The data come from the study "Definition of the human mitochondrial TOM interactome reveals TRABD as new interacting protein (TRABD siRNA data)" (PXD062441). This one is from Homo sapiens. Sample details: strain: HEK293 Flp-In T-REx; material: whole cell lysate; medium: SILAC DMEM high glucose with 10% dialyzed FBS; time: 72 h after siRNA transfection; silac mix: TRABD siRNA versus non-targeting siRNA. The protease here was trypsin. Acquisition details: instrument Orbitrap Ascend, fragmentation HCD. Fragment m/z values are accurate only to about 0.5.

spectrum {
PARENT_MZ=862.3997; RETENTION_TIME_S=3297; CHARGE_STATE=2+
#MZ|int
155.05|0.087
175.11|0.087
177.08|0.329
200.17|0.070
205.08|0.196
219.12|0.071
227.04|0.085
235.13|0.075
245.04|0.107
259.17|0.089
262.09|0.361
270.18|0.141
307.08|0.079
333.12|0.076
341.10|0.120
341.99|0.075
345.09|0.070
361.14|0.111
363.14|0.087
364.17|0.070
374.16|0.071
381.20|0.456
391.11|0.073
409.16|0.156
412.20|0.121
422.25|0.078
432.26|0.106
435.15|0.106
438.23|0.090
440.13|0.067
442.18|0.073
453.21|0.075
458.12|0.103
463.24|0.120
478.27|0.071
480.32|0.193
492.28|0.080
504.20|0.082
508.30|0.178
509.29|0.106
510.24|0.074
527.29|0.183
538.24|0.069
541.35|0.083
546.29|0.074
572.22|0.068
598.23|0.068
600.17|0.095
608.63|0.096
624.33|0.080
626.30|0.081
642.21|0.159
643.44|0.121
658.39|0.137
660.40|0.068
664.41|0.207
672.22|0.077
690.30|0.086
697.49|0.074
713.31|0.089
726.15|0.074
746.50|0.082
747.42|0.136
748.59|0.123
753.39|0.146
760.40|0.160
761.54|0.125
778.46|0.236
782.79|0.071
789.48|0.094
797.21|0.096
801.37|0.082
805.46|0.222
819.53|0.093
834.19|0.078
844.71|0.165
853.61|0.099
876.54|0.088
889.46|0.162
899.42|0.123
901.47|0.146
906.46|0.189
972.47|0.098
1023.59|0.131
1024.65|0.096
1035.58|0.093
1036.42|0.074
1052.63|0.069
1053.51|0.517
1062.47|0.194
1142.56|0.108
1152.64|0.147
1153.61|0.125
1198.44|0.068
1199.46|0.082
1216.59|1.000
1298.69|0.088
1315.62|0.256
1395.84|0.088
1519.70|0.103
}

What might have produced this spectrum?
GFGFVYFQNHDAADK[Label:13C(6)15N(2)]
Match confidence: very strong

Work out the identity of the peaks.
y1	155.05
a2	177.08
b2	205.08
b3	262.09
y2	270.18
y3	341.10
a4	381.20
b4-H2O	391.11
b4	409.16
y4	412.20
a5	480.32
b5	508.30
y5	527.29
y11²⁺	658.39
y6	664.41
y7-H2O or y13²⁺	760.40
y7	778.46
y14²⁺	834.19
p-H2O²⁺	853.61
y8-NH3	889.46
y8	906.46
y9	1053.51
y10-H2O	1198.44
y10	1216.59
y11	1315.62
y13	1519.70

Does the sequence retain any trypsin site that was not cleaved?
It has none.